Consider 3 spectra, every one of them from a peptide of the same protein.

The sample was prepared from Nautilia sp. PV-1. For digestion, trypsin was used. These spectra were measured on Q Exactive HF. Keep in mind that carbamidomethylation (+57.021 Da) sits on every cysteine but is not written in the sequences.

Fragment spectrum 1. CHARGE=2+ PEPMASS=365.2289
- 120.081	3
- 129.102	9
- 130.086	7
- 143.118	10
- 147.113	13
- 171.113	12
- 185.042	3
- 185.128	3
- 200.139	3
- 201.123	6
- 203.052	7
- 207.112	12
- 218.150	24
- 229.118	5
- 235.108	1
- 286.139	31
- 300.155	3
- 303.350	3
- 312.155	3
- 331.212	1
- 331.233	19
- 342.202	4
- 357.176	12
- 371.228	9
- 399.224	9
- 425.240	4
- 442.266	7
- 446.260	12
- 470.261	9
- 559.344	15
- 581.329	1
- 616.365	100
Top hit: IGLDLAK
Probability correct: 99%
Other contenders: nothing close
Interpreted peaks: 129.102 is y1-H2O+; 130.086 is y1-NH3+; 143.118 is a2+; 147.113 is y1+; 171.113 is b2+; 185.128 is internal LA; 200.139 is y2-H2O+; 201.123 is y2-NH3+; 218.150 is y2+; 229.118 is internal LD; 286.139 is internal GLD; 300.155 is internal DLA; 331.233 is y3+; 342.202 is internal LDL; 371.228 is a4+; 399.224 is b4+; 446.260 is y4+; 559.344 is y5+; 616.365 is y6+

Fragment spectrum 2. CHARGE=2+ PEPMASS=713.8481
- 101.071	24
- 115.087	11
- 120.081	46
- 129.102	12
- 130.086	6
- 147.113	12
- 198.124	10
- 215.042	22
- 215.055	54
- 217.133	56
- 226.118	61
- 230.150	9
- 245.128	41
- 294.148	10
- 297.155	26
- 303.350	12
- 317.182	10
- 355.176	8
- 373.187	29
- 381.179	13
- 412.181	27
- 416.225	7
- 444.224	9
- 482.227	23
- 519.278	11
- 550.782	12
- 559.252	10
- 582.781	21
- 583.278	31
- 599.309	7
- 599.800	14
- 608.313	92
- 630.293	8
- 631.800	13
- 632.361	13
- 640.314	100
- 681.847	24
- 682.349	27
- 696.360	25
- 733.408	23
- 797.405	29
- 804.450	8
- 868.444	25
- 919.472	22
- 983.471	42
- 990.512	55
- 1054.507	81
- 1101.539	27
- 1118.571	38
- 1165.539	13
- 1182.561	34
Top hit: FPQADATLTTSM[Oxidation]K
Probability correct: 99%
Other contenders: nothing close
Interpreted peaks: 101.071 is Imm-Q; 120.081 is Imm-F; 129.102 is y1-H2O+; 130.086 is y1-NH3+; 147.113 is y1+; 198.124 is internal PQ-CO; 217.133 is a2+; 226.118 is internal PQ; 230.150 is y2-CH4SO+; 245.128 is b2+; 294.148 is y2+; 297.155 is internal PQA; 317.182 is y3-CH4SO+; 355.176 is b3-H2O+; 373.187 is b3+; 381.179 is y3+; 412.181 is internal PQAD; 444.224 is b4+; 482.227 is y4+; 519.278 is y5-CH4SO+; 559.252 is b5+; 582.781 is y11-H2O++; 583.278 is y5+; 608.313 is y12-CH4SO++; 630.293 is b6+; 631.800 is y12-NH3++; 632.361 is y6-CH4SO+; 640.314 is y12++; 681.847 is precursor-CH4SO++; 682.349 is precursor-CH4SO++ isotope; 696.360 is y6+; 733.408 is y7-CH4SO+; 797.405 is y7+; 804.450 is y8-CH4SO+; 868.444 is y8+; 919.472 is y9-CH4SO+; 983.471 is y9+; 990.512 is y10-CH4SO+; 1054.507 is y10+; 1118.571 is y11-CH4SO+; 1165.539 is y11-NH3+; 1182.561 is y11+

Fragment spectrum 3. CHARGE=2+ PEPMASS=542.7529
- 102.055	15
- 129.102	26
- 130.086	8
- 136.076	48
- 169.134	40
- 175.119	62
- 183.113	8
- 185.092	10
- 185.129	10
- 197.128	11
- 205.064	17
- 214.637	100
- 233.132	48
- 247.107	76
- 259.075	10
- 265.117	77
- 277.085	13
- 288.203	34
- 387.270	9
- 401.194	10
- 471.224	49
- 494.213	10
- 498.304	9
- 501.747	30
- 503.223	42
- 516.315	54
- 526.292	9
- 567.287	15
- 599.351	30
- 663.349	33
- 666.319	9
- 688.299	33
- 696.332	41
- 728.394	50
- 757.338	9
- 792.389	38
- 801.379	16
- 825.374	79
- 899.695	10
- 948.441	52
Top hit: EYEM[Oxidation]EVIR
Probability correct: 99%
Other contenders: nothing close
Interpreted peaks: 102.055 is a1+; 136.076 is Imm-Y; 175.119 is y1+; 265.117 is a2+; 288.203 is y2+; 387.270 is y3+; 498.304 is y4-H2O+; 516.315 is y4+; 599.351 is y5-CH4SO+; 663.349 is y5+; 728.394 is y6-CH4SO+; 792.389 is y6+

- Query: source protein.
  Carbamoyl phosphate synthase large chain (carB, B9L7I5, Nautilia profundicola).

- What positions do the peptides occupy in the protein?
  IGLDLAK (137-143), EYEMEVIR (213-220), FPQADATLTTSMK (363-375).

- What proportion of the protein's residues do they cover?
  The covered part amounts to 28 of 1090 residues (3%).